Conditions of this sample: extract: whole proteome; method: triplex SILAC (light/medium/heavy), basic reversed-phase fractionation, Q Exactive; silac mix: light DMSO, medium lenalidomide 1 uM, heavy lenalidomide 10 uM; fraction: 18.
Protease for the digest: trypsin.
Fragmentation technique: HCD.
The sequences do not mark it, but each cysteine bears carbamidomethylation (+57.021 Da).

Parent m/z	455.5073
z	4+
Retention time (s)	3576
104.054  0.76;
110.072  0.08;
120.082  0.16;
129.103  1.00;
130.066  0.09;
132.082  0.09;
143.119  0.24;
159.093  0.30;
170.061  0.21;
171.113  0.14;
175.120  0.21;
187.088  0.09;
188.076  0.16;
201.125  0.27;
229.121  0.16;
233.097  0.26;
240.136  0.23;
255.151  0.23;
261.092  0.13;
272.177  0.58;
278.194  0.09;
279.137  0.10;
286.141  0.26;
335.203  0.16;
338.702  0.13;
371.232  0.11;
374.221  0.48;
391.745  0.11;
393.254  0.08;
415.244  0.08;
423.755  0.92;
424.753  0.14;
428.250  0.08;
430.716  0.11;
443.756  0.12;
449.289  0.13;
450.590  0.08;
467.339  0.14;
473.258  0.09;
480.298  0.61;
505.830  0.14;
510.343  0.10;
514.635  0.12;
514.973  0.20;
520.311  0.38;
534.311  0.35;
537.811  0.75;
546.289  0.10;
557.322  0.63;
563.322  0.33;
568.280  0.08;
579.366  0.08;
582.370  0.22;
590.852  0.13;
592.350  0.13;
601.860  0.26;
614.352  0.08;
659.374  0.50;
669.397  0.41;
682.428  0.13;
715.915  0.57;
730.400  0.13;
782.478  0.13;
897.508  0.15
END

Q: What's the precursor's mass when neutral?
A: Applying (m/z − 1.00728) × 4 yields 1818.000 Da.

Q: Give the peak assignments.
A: 175.120 -> y1 +R, 338.702 -> y5 2+, 374.221 -> y6 2+ +A, 423.755 -> y7 2+ +V, 480.298 -> y8 2+ +I, 537.811 -> y9 2+ +D, 601.860 -> y10 2+ +K, 659.374 -> y11 2+ +D, 715.915 -> y12 2+ +L, 520.311 -> y13 3+ +K, 563.322 -> y14 3+ +E, 261.092 -> b2 +ME, 430.716 -> b7 2+, 415.244 -> y3-NH3, 546.289 -> y4-NH3, 233.097 -> a2, 143.119 -> int(VA-CO), 171.113 -> int(VA), 201.125 -> int(LD-CO), 229.121 -> int(LD), 371.232 -> int(EKL), 104.054 -> imm M

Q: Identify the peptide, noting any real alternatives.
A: {"MEKLDKDIVALMTRR": 0.99}

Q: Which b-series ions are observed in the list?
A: b2 and b7.

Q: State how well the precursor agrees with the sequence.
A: With a calculated m/z of 455.5037, the error comes to +8.0 ppm.